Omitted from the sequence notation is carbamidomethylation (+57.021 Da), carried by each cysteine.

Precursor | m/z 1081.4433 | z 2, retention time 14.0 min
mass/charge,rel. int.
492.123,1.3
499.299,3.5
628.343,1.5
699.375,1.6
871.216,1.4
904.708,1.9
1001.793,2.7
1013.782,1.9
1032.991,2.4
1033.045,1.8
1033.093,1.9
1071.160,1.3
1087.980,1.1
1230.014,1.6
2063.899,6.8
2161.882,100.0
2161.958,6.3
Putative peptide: KQAREES[+79.9663]EES[+79.9663]EAEPVQR
ID confidence: toss-up, 60%
Ions assigned: 499.30 y4, 628.34 y5, 699.38 y6, 2161.88 precursor

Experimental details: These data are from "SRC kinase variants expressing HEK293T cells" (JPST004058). Sample species: Homo sapiens. Sample details: strain: HEK293T; material: cell lysate; extract: TiO2 phosphopeptide enrichment. Enzyme used for proteolysis: trypsin.